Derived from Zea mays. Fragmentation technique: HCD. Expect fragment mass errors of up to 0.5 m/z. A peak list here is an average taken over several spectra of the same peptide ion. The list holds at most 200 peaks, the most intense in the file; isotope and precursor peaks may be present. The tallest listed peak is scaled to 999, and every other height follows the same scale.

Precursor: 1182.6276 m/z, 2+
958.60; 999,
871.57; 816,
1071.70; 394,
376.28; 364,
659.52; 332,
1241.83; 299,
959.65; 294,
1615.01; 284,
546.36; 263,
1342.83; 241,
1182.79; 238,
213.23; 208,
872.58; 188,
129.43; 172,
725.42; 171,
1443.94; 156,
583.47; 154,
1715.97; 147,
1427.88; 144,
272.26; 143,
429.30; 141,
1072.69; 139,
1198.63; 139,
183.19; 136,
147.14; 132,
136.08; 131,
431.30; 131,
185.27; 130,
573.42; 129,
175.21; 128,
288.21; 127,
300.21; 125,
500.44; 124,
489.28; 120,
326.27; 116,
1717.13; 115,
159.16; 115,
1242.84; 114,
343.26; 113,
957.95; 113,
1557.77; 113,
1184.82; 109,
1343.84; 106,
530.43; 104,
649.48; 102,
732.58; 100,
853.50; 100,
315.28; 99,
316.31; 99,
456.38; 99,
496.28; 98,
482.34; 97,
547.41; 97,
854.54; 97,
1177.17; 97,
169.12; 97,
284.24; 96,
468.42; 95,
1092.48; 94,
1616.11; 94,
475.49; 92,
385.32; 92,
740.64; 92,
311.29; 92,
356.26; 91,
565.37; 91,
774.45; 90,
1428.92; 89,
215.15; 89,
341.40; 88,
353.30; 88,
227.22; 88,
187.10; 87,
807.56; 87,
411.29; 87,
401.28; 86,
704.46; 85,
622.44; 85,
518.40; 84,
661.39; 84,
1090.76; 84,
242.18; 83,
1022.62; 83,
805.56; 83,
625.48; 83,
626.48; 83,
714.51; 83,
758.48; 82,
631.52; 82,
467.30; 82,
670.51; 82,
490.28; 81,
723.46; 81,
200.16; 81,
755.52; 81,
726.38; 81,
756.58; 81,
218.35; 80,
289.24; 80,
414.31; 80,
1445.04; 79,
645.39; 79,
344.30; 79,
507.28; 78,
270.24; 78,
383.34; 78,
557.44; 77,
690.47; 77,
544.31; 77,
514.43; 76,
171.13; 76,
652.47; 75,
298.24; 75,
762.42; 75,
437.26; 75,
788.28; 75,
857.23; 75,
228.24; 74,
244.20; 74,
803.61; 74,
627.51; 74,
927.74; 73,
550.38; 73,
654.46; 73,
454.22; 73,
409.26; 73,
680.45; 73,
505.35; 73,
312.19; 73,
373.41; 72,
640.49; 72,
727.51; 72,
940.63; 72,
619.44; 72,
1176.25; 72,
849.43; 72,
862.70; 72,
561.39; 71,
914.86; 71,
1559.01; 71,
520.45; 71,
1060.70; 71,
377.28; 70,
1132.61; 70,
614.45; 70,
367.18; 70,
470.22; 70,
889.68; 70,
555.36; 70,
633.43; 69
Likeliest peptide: VLASFMTGNTTGLISPDLGISAAK, 0.99
Modified residues: none | Bonds covered: 21 of 23 | Order taken from the database: V1-L2, S4-F5
Interpreted peaks: 147.14 [y1] | 185.27 [a2] | 213.23 [b2] | 218.35 [y2] | 272.26 [y3-17] | 284.24 [b3] | 289.24 [y3] | 343.26 [a4] | 353.30 [b4-18] | 376.28 [y4] | 377.28 [y4+i] | 489.28 [y5] | 500.44 [b5-18] | 518.40 [b5] | 546.36 [y6] | 547.41 [y6+i] | 649.48 [b6] | 659.52 [y7] | 774.45 [y8] | 807.56 [b8] | 871.57 [y9] | 872.58 [y9+i] | 940.63 [y10-18] | 958.60 [y10] | 959.65 [y10+i] | 1022.62 [b10] | 1071.70 [y11] | 1072.69 [y11+i] | 1184.82 [y12] | 1241.83 [y13] | 1242.84 [y13+i] | 1342.83 [y14] | 1343.84 [y14+i] | 1443.94 [y15] | 1445.04 [y15+i] | 1615.01 [y17] | 1616.11 [y17+i] | 1715.97 [y18] | 1717.13 [y18+i]